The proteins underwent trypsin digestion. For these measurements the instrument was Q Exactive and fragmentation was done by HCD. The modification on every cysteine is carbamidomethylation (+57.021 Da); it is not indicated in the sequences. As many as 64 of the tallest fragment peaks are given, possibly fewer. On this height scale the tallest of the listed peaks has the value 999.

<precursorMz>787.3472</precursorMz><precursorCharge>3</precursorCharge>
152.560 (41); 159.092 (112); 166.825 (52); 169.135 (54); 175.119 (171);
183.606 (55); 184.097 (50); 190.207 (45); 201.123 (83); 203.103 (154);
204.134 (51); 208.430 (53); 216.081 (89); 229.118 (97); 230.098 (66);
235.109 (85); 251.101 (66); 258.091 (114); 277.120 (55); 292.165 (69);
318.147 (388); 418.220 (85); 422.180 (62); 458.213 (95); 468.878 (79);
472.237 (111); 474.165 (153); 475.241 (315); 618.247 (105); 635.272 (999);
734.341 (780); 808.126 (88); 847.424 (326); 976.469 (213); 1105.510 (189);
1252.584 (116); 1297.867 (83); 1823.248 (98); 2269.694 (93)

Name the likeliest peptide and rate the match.
  YKDLDPCTDFEELVCGGWR | 99%

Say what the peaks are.
y1 at 175.119, y3 at 418.220, y4 at 475.241, y5 at 635.272, y6 at 734.341, y7 at 847.424, y8 at 976.469, y9 at 1105.510, y10 at 1252.584, b2 at 292.165, y4-NH3 at 458.213, y5-NH3 at 618.247, int. DL-CO at 201.123, int. DL at 229.118, int. PC-CO at 230.098, int. PC at 258.091, int. FE at 277.120, int. KDLD at 472.237, int. DPCT at 474.165, immonium W at 159.092

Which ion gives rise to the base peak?
Identity of m/z 635.272: y5 - the last 5 residues (CGGWR), charge 1+.

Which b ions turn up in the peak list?
b2.

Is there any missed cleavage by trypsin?
The missed-cleavage count is 1, with no cut after K2.